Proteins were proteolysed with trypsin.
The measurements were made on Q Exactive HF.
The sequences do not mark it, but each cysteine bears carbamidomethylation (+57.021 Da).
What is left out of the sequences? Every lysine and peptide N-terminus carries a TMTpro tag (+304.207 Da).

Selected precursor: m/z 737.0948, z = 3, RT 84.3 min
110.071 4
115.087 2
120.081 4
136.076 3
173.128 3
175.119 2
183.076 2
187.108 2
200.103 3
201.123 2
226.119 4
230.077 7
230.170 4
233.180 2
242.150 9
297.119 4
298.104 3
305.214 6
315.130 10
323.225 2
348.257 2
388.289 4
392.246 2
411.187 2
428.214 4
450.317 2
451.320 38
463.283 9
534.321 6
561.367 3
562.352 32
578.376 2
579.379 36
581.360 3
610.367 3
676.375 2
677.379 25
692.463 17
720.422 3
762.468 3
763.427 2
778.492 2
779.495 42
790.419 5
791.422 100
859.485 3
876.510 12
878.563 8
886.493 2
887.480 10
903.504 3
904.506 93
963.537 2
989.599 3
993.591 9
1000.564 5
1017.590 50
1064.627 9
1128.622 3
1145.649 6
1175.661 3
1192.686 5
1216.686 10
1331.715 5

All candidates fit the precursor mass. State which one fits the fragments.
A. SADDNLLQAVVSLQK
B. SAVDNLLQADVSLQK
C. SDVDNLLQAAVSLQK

The peptide is SAVDNLLQADVSLQK (B).

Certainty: 99%
Peak identities:
173.128 → SL-CO internal
187.108 → VS internal
200.103 → QA internal
201.123 → SL internal
230.077 → DN internal
242.150 → LQ internal
305.214 → tag ion
315.130 → QAD internal
392.246 → b1
428.214 → LQAD internal
451.320 → y1
463.283 → b2
561.367 → y2-H2O
562.352 → b3
579.379 → y2
677.379 → b4
692.463 → y3
762.468 → y4-NH3
763.427 → a5
779.495 → y4
791.422 → b5
876.510 → a6
878.563 → y5
886.493 → b6-H2O
887.480 → b6-NH3
904.506 → b6
989.599 → a7
993.591 → y6
1000.564 → b7-NH3
1017.590 → b7
1064.627 → y7
1128.622 → b8-NH3
1145.649 → b8
1175.661 → y8-NH3
1192.686 → y8
1216.686 → b9
1331.715 → b10